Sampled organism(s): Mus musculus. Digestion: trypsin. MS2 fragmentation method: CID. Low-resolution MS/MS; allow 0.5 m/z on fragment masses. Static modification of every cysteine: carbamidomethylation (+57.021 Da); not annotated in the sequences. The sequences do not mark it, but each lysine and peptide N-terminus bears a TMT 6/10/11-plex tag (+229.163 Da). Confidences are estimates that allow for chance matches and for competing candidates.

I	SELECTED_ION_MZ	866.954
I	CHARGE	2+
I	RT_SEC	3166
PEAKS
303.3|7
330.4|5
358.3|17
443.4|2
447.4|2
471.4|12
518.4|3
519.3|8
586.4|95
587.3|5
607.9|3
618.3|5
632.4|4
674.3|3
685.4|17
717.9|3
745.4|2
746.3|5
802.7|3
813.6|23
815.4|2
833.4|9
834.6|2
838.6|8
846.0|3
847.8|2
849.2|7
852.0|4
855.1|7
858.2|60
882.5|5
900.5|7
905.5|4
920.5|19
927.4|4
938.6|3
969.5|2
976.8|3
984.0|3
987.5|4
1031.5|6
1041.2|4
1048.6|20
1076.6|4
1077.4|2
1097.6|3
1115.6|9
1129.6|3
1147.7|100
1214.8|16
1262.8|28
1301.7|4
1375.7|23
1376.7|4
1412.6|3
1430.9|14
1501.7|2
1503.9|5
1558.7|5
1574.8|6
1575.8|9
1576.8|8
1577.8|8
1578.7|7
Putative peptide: QLDVQSSQVSEAGR
Estimated probability: 0.99
Alternatives: -
Mods: only the fixed ones
Chemical formula: C68[13C]4H122N21[15N]O27
Calculated mass: 1731.8954 Da
Matched intensity: 78%
Cleavages seen: 12 of 13
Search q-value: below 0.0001
Protein: Zinc finger CCCH domain-containing protein 14 (Zc3h14, Q8BJ05)
Residues: 246-259
Species: Mus musculus
Measured neutral mass: 1731.893 Da
Annotation: 303.3 = y3, 519.3 = y5, 618.3 = y6, 833.4 = y8, 920.5 = y9, 1048.6 = y10, 1147.7 = y11, 1262.8 = y12, 1375.7 = y13, 358.3 = b1, 471.4 = b2, 586.4 = b3, 685.4 = b4, 813.6 = b5, 900.5 = b6, 987.5 = b7, 1115.6 = b8, 1214.8 = b9, 1301.7 = b10, 1430.9 = b11, 1501.7 = b12, 1031.5 = y10-NH3, 1129.6 = y11-H2O, 1097.6 = b8-H2O, 330.4 = a1, 443.4 = a2, 858.2 = prec-H2O^2+, 587.3 = b3 iso1, 1376.7 = y13 iso1